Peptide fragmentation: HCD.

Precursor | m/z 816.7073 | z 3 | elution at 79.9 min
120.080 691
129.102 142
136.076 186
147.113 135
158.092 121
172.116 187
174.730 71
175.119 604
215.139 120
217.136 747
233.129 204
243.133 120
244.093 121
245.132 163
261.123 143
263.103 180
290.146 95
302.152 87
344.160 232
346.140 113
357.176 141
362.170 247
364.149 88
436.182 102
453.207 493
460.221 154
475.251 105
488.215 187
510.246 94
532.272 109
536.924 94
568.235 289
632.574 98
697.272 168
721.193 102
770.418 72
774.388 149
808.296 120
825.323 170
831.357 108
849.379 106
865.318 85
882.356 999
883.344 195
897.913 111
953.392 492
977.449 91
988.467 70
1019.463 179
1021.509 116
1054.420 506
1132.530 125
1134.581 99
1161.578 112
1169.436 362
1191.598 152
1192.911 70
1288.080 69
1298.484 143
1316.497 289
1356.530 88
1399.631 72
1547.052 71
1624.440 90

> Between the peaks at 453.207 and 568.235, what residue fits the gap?
The separation is 115.028, consistent with aspartate (D) at residue mass 115.027.

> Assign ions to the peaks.
m/z 175.12: y1 +R
m/z 290.15: y2 +D
m/z 453.21: y3 +Y
m/z 568.24: y4 +D
m/z 697.27: y5 +E
m/z 882.36: y7 +GQ
m/z 953.39: y8 +A
m/z 245.13: b2 +MI
m/z 302.15: b3 +G
m/z 488.22: b5 +GE
m/z 849.38: b8 +PYT
m/z 158.09: y1-NH3
m/z 436.18: y3-NH3
m/z 217.14: a2
m/z 460.22: a5
m/z 215.14: int. TL
m/z 233.13: int. PY-CO
m/z 244.09: int. GGE
m/z 261.12: int. PY
m/z 263.10: int. FD
m/z 344.16: int. PYT-H2O
m/z 346.14: int. FDT-H2O
m/z 357.18: int. IGGE
m/z 362.17: int. PYT
m/z 364.15: int. FDT
m/z 475.25: int. PYTL
m/z 532.27: int. PYTLG
m/z 120.08: Imm-F
m/z 136.08: Imm-Y

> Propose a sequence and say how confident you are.
MIGGEPYTLGLFDTAGQEDYDR
Certainty: 99%
Next best: none in contention